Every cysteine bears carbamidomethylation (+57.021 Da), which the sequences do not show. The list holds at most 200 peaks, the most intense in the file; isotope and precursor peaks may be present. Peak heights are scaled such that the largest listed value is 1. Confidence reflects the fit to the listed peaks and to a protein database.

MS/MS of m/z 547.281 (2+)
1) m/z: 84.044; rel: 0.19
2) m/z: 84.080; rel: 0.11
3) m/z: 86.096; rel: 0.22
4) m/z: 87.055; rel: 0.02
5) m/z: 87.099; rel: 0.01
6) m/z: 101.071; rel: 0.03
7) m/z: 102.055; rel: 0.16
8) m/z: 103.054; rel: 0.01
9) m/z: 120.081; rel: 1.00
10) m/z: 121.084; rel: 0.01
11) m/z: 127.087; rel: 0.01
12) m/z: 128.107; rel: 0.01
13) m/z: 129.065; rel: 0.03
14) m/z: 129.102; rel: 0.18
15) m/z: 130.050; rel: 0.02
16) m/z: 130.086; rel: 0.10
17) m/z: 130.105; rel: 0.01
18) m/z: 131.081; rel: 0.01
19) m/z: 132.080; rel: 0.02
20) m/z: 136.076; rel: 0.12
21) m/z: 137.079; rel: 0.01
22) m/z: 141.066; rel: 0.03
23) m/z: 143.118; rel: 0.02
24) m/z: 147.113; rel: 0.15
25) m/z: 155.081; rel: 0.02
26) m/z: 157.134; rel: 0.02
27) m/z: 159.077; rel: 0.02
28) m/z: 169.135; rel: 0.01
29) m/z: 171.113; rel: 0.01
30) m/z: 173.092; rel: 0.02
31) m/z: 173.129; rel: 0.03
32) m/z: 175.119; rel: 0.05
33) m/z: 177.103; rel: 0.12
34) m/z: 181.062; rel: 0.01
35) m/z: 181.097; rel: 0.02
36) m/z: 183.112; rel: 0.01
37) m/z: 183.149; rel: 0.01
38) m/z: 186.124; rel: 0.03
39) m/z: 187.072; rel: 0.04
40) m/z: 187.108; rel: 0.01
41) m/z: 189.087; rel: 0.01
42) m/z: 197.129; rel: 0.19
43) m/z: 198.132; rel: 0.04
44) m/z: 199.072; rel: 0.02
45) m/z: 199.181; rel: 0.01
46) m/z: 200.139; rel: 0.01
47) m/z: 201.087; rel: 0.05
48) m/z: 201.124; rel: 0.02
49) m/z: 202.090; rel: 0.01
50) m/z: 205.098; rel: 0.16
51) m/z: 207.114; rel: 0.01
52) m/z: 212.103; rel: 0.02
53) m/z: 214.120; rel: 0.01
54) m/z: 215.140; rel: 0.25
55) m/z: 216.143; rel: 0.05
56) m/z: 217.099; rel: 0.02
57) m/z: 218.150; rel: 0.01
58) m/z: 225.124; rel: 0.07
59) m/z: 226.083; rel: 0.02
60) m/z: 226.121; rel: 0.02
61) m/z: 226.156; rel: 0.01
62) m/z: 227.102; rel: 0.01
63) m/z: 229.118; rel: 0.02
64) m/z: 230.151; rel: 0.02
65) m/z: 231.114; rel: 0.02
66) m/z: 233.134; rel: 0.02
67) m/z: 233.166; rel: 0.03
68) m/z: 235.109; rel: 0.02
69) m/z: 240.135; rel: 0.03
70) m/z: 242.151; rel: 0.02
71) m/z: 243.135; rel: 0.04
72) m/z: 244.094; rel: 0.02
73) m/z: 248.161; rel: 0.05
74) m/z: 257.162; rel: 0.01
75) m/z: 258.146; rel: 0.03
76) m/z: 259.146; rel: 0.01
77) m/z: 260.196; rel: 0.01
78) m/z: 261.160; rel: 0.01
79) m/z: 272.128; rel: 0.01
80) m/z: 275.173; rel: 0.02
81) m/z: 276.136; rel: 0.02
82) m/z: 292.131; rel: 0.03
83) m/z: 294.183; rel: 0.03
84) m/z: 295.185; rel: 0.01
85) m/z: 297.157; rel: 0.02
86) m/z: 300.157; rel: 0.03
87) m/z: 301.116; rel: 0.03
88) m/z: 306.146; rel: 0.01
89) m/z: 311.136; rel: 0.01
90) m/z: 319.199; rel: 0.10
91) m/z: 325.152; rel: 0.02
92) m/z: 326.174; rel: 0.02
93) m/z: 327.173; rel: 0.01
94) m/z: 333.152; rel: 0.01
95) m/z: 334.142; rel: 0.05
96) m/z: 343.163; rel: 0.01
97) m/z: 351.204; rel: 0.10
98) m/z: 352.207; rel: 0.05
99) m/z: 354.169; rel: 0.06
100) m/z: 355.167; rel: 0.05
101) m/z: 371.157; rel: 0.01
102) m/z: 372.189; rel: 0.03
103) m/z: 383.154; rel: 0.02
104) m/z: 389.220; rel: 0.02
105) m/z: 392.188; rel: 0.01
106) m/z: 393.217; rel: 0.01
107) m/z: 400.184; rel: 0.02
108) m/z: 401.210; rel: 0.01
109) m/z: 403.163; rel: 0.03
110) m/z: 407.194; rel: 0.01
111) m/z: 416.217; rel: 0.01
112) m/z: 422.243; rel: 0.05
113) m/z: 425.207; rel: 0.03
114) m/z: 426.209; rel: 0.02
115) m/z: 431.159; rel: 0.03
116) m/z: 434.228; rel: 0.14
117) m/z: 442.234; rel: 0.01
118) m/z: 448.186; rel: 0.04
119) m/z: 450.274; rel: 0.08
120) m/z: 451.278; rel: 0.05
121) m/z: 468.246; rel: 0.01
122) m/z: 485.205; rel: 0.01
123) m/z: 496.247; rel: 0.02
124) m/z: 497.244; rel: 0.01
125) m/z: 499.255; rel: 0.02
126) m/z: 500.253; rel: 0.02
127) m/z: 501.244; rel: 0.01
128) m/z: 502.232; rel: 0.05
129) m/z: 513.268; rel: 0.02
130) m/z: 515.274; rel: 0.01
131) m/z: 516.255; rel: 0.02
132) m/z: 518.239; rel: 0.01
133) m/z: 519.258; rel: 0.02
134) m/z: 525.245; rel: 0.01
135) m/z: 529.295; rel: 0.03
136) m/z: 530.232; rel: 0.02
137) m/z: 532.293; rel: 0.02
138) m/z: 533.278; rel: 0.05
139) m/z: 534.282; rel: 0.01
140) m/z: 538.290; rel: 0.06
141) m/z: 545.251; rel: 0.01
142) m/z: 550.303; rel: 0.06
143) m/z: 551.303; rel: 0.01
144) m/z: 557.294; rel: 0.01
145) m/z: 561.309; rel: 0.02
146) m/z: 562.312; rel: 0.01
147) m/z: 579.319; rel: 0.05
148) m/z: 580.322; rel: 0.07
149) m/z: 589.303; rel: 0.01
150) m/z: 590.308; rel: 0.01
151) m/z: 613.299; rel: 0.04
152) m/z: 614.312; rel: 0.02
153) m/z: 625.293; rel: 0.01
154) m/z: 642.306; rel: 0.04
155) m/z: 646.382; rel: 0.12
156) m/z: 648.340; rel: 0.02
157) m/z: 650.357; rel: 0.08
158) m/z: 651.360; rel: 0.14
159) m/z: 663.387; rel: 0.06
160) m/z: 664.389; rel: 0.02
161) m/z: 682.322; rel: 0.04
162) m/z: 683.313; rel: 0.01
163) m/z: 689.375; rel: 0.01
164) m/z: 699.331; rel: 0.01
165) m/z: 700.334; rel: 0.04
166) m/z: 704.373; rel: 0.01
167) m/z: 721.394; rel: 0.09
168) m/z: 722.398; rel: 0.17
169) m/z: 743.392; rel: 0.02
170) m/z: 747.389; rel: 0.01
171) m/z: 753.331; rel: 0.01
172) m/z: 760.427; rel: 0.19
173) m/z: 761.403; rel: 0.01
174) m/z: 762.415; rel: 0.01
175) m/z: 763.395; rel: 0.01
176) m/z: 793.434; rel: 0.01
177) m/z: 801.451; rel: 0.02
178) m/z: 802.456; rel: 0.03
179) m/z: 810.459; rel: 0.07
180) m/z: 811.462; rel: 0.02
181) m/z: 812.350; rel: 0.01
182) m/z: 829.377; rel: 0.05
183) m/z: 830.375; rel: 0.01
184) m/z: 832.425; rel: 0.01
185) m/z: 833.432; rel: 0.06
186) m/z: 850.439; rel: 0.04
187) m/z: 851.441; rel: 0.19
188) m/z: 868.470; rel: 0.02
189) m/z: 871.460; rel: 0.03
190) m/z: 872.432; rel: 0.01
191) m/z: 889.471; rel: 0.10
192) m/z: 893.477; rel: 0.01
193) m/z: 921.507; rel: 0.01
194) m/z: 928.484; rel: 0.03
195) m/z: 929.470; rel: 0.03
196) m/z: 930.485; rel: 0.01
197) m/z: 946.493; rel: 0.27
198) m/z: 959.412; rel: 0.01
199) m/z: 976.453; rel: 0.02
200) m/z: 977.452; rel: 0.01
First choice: FGENVLDATK - confident
Theoretical neutral mass: 1092.5451 Da
Intensity explained: 48%
Bond coverage: 8 of 9
Protein: oligopeptidase A (KIW84_023900, A0A9D5BCB2)
Protein's organism: Pisum sativum
Observed mass: 1092.547 Da
Order not fixed by the main ion series: V5-L6
Peak labels: 84.044 [immonium E-18], 84.080 [immonium K-17], 86.096 [immonium L/I], 87.055 [immonium N], 87.099 [immonium L/I isotope], 102.055 [immonium E], 120.081 [immonium F], 121.084 [immonium F isotope], 129.102 [y1-18], 130.086 [y1-17], 130.105 [y1-18 isotope], 147.113 [y1], 155.081 [AT-18 internal], 159.077 [GE-28 internal], 173.092 [AT internal], 177.103 [a2], 186.124 [NV-28 internal], 187.072 [GE internal], 201.124 [LD-28 internal], 205.098 [b2], 214.120 [NV internal], 226.083 [EN-18 internal], 229.118 [LD internal], 230.151 [y2-18], 244.094 [EN internal], 248.161 [y2], 300.157 [LDA internal], 301.116 [GEN internal], 306.146 [a3], 319.199 [y3], 325.152 [ENV-18 internal], 334.142 [b3], 343.163 [ENV internal], 400.184 [GENV internal], 416.217 [y4-18], 431.159 [b4-17], 434.228 [y4], 442.234 [NVLD internal], 448.186 [b4], 529.295 [y5-18], 530.232 [b5-17], 646.382 [y6], 743.392 [y7-17], 760.427 [y7], 829.377 [b8-17], 830.375 [b8-17 isotope], 871.460 [y8-18], 872.432 [y8-17], 889.471 [y8], 928.484 [y9-18], 929.470 [y9-17], 946.493 [y9]

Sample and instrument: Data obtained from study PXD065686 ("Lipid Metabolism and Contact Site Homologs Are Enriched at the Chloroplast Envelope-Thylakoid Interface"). Organism of origin: Lathyrus oleraceus. Recorded for this sample: material: chloroplast membrane fraction; extract: sucrose gradient membrane fraction, in-gel tryptic digest. Cleavage enzyme: trypsin. Acquisition was done on Orbitrap Eclipse.